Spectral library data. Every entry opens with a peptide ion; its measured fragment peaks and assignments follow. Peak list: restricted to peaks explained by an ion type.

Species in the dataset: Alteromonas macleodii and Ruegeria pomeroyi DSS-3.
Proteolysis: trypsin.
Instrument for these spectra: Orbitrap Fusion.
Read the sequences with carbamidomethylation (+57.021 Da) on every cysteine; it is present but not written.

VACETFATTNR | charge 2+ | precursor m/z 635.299
171.11 366 b2
175.12 710 y1
331.14 282 b3
390.21 232 y3
391.13 243 internal CET
491.26 433 y4
562.29 757 y5
709.36 598 y6
810.41 999 y7
939.45 558 y8
1099.49 379 y9
Reliability: 0.99

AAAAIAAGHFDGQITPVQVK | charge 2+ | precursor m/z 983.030
169.13 151 internal PV-CO
197.13 133 internal PV
214.12 590 b3
246.18 222 y2
256.17 108 internal AAI
257.16 199 a4
285.16 899 b4
325.19 668 internal PVQ
327.20 193 internal VQV
356.23 224 y3-H2O
357.21 251 y3-NH3
370.24 173 a5
374.24 312 y3
398.24 369 b5
424.26 286 internal PVQV
426.23 110 internal TPVQ
469.28 263 b6
570.36 999 y5
671.41 338 y6
706.40 137 a9
734.39 226 b9
881.46 154 b10
969.58 235 y9
996.49 183 b11
1084.60 201 y10
1181.57 374 b13
1231.67 287 y11
1294.65 296 b14
1368.72 237 y12
1377.69 392 b15-H2O
1395.70 386 b15
1425.75 395 y13
1496.78 287 y14
1567.82 348 y15
1591.82 169 b17
Reliability: 0.99

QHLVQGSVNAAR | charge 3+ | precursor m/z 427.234
158.09 142 y1-NH3
175.12 367 y1
186.09 83 internal QG
229.13 117 y2-NH3
246.16 158 y2
248.11 200 b2-H2O
249.10 383 b2-NH3
251.15 73 internal HL
266.12 203 b2
317.19 244 y3
361.20 122 b3-H2O
362.18 276 b3-NH3
379.21 328 b3
414.21 236 y4-NH3
431.24 999 y4
460.27 134 b4-H2O
461.25 160 b4-NH3
478.28 139 b4
530.30 303 y5
617.34 91 y6
674.36 277 y7
732.38 72 b7-H2O
Reliability: 0.99

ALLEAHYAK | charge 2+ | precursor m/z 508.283
157.13 999 a2
181.11 44 internal AH-CO
185.13 508 b2
199.18 122 internal LL-CO
209.10 123 internal AH
215.14 143 internal LE-CO
218.15 74 y2
227.17 46 internal LL
243.13 110 internal LE
273.13 79 internal HY-CO
298.21 48 b3
301.13 155 internal HY
320.13 82 internal EAH-H2O
338.15 242 internal EAH
372.17 184 internal AHY
381.21 237 y3
416.22 103 y7(2+)
443.20 60 internal AHYA
451.23 176 internal LEAH
501.21 117 internal EAHY
518.27 183 y4
589.31 326 y5
700.34 76 y6-H2O
831.44 447 y7
Reliability: 0.99